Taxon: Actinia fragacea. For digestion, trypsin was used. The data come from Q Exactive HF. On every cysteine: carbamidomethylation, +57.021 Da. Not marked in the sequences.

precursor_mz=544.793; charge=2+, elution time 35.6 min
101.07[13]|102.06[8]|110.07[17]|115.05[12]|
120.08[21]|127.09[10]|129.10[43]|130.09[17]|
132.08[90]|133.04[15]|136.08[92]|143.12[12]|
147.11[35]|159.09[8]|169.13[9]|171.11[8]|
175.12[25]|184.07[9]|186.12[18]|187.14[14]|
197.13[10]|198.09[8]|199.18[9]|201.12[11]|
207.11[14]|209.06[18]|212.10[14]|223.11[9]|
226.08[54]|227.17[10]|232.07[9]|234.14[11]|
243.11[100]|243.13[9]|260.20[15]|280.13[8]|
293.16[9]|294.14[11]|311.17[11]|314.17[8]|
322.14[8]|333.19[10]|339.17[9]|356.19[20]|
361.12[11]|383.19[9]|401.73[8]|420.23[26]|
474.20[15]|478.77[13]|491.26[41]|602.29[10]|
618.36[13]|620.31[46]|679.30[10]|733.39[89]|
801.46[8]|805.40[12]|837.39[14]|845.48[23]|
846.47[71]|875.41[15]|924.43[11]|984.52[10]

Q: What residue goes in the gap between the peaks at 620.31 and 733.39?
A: The gap amounts to 113.08; the matching residue is leucine or isoleucine (L/I) at residue mass 113.08.

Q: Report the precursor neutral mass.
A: The expression (m/z − 1.00728) × 2 evaluates to 1087.571 Da.

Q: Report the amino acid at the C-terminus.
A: It is lysine (K).

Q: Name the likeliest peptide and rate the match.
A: NQILEACIK [0.99]

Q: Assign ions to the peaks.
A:
imm(Q)	101.07
imm(E)	102.06
y1-18	129.10
y1-17	130.09
imm(C(cam))	133.04
y1	147.11
internal IL-28	199.18
b2-17	226.08
internal IL	227.17
internal AC	232.07
b2	243.11
internal LE	243.13
y2	260.20
internal LEA	314.17
b3-17	339.17
b3	356.19
internal EAC	361.12
y3	420.23
internal LEAC	474.20
y8-18^2+	478.77
y4	491.26
y5-18	602.29
y5	620.31
y6	733.39
y7	846.47

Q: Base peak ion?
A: m/z 243.11, ion b2, the first 2 residues (NQ), charge 1+.

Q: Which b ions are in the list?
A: b2 and b3.

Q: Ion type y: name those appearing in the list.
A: y1, y2, y3, y4, y5, y6 and y7.